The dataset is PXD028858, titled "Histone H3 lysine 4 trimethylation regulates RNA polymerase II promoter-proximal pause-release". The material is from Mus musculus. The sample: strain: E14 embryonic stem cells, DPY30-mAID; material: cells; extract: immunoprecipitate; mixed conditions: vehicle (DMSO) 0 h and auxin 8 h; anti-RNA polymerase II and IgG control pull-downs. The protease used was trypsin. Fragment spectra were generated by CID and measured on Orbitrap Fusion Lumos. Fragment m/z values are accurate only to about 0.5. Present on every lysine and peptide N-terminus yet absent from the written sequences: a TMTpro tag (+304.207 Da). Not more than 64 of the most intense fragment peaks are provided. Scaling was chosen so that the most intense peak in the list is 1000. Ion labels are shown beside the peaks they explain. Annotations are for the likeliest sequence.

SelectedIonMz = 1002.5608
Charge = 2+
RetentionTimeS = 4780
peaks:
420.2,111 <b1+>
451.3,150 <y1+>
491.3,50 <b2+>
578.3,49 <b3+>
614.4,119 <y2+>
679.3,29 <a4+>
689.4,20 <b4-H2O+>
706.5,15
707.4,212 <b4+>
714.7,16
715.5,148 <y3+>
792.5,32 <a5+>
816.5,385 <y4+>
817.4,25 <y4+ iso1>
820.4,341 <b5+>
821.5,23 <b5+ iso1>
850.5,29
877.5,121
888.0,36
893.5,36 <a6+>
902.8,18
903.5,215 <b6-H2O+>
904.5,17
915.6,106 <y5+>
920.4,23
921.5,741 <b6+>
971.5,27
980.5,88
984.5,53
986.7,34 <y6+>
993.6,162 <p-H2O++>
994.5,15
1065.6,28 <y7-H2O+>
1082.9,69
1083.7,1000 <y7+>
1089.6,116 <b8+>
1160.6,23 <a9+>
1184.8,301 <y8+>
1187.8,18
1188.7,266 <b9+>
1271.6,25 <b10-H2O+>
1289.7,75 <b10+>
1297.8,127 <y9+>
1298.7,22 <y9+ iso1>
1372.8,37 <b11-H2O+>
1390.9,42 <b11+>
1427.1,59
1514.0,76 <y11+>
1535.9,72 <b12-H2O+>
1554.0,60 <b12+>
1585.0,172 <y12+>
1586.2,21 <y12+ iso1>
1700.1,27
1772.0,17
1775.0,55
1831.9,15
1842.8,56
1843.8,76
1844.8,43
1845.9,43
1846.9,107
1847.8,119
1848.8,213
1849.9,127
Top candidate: DASELTPAVTTYK
Match probability: 0.99
Error: -0.1 ppm; Bond coverage: 12 of 12; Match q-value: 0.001; Source protein: Immunoglobulin G-binding protein G (spg, P06654); Location: 288-300; Organism: Streptococcus sp.; Observed mass: 2003.107 Da; Peptide ends: one end was not made by the enzyme; Order not fixed by the main ion series: none